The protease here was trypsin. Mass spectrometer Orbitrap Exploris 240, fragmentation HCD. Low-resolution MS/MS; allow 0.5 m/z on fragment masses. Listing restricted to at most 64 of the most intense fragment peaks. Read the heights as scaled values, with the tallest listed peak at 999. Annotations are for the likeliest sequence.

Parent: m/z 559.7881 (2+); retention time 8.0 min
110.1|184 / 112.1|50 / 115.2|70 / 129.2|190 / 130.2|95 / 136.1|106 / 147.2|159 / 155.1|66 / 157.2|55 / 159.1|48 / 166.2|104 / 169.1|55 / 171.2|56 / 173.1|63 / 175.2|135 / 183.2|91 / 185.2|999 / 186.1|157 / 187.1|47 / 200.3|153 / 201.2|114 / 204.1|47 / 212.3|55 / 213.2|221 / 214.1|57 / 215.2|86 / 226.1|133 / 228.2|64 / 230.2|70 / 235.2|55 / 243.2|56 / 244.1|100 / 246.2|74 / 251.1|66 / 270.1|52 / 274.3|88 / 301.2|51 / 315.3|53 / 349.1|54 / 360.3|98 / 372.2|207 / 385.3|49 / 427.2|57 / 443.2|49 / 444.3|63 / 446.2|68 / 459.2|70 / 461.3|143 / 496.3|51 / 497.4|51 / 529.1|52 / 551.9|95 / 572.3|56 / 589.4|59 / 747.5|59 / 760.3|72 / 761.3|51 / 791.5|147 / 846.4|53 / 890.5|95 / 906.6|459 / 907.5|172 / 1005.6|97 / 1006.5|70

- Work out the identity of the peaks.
  y1 +K	147.2
y2 +V	246.2
y3 +N	360.3
y4 +T	461.3
y5 +Q	589.4
y7 +SD	791.5
y8 +D	906.6
y9 +V	1005.6
b2 +IV	213.2
y1-18	129.2
y2-18	228.2
y4-17	444.3
y5-17	572.3
a2	185.2
y8+i	907.5
y9+i	1006.5

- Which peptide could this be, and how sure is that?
  #1 IVDSDQTNVK | firm, 99%

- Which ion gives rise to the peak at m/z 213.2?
  m/z 213.2 represents b2, namely the first 2 residues (IV), charge 1+.

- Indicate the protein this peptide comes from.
  Nuclear cap-binding protein subunit 3 (100576768, A0A7M7GA65), residues 21 to 30.

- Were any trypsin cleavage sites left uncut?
  None were missed.